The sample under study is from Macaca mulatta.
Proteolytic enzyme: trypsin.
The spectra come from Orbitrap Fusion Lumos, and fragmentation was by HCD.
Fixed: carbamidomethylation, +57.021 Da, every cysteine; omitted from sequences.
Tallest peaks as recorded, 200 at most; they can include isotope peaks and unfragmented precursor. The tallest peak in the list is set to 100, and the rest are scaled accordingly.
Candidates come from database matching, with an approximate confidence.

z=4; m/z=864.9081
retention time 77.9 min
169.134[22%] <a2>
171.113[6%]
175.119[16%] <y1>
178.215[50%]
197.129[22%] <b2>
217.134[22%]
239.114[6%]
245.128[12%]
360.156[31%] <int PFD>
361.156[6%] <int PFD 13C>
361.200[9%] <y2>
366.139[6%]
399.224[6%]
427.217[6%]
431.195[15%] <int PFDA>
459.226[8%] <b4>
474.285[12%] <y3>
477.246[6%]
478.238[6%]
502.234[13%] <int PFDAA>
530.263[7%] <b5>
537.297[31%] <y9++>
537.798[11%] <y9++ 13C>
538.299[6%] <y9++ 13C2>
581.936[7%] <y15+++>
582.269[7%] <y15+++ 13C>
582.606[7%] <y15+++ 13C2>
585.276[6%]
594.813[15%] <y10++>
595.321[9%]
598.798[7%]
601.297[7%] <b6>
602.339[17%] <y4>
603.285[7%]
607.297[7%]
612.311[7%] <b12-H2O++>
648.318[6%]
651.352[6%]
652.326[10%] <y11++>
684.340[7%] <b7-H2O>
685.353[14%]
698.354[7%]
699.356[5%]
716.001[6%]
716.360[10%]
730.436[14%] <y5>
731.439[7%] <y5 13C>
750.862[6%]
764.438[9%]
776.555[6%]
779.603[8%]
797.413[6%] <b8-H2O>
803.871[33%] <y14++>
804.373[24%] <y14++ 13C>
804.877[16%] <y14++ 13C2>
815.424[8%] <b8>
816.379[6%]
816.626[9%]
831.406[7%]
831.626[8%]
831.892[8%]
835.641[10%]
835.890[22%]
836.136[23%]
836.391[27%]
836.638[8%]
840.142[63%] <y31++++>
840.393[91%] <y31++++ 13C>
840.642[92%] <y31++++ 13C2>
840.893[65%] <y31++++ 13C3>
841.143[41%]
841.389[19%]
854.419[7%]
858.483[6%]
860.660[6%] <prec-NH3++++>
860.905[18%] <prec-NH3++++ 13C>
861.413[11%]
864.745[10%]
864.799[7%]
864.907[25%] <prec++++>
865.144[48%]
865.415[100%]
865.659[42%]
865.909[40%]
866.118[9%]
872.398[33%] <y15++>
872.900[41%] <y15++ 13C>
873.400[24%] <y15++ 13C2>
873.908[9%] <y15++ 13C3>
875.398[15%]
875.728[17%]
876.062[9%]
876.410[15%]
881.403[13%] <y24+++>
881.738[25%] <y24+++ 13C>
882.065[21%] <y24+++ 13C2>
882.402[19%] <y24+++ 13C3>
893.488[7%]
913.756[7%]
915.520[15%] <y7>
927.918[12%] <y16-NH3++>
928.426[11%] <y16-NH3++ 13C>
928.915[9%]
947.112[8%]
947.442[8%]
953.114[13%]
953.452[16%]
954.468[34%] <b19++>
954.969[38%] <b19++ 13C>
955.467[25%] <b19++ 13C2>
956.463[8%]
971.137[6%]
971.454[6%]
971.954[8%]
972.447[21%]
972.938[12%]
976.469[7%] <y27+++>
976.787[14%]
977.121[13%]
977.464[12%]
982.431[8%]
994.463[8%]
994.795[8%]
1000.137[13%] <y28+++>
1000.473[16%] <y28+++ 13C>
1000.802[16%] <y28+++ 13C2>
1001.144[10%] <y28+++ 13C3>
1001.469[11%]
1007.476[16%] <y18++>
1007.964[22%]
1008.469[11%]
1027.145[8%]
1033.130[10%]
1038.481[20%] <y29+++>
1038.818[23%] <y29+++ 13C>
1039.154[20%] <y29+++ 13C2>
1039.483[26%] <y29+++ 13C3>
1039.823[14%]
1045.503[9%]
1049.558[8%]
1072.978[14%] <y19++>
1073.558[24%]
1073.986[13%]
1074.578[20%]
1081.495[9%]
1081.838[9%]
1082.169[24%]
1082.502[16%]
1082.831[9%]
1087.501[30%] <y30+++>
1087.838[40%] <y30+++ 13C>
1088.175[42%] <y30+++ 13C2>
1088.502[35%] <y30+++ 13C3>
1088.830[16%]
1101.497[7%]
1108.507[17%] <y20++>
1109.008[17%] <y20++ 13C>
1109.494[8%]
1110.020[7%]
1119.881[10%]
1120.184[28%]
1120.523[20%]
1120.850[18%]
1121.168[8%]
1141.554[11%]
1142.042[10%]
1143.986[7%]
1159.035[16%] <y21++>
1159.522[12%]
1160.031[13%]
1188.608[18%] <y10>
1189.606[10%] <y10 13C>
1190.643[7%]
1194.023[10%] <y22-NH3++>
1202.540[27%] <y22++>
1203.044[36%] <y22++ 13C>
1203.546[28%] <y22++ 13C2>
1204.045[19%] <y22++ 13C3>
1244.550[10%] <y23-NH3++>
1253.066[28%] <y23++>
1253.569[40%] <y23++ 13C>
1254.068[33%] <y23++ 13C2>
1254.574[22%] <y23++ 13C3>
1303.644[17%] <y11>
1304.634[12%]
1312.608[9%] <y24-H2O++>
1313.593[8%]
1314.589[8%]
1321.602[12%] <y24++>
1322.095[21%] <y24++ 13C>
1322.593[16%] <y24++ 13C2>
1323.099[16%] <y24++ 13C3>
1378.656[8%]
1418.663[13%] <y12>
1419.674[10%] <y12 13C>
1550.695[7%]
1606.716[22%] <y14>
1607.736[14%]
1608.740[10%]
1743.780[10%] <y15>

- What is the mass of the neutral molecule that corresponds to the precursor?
  A neutral mass of 3455.603 Da follows from (m/z − 1.00728) × 4.

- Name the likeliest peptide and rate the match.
  VPFDAATLHTSTAMAAQHGMDDDGTGQKQIWR (prob. 0.99)